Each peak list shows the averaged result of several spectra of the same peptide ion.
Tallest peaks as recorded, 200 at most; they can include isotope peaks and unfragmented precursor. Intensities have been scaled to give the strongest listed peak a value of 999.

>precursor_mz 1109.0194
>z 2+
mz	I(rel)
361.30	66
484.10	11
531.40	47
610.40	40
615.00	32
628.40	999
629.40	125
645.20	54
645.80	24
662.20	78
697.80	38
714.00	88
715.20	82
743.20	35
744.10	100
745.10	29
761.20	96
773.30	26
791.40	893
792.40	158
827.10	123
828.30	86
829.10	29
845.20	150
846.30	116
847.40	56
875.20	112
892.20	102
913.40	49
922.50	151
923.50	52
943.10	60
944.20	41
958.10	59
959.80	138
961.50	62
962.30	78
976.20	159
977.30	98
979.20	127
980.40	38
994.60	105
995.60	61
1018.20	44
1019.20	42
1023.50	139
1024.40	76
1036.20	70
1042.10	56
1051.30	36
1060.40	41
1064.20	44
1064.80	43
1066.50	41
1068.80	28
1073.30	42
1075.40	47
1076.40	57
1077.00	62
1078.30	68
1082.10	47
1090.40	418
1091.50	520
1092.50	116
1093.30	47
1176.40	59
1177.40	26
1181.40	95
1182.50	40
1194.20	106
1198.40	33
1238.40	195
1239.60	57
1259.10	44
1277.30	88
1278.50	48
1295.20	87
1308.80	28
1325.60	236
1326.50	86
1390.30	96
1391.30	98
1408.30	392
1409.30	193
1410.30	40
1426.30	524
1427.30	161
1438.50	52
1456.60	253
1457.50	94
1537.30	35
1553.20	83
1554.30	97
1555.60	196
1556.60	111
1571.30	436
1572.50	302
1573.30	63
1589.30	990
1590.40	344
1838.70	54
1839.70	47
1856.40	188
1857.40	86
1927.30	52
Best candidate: DLYGNVVMSGGTTMYPGIADR
Match confidence: 99%
Modified residues: none
Formula: C95H149N25O32S2
Share of listed intensity explained: 45%
Backbone bonds with an ion: 11 of 20
Protein: Actin (act1, P10989)
Location: 292-312
Ion assignments: 531.40 y5+, 628.40 y6+, 629.40 y6+ iso1, 645.20 b6-NH3+, 662.20 b6+, 743.20 b7-H2O+, 744.10 b7-NH3+, 745.10 b7-NH3+ iso1, 761.20 b7+, 773.30 y7-H2O+, 791.40 y7+, 792.40 y7+ iso1, 875.20 b8-NH3+, 892.20 b8+, 913.40 y18++, 922.50 y8+, 923.50 y8+ iso1, 961.50 b9-H2O+, 962.30 b9-NH3+, 979.20 b9+, 1023.50 y9+, 1024.40 y9+ iso1, 1036.20 b10+, 1075.40 b11-H2O+, 1076.40 b11-NH3+, 1176.40 b12-H2O+, 1181.40 y11+, 1182.50 y11+ iso1, 1238.40 y12+, 1239.60 y12+ iso1, 1325.60 y13+, 1326.50 y13+ iso1, 1426.30 b14+, 1427.30 b14+ iso1, 1438.50 y14-H2O+, 1456.60 y14+, 1457.50 y14+ iso1, 1555.60 y15+, 1556.60 y15+ iso1, 1838.70 b18-H2O+

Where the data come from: Source species: Schizosaccharomyces pombe. The spectra were recorded with CID fragmentation. Low-resolution MS/MS; allow 0.5 m/z on fragment masses.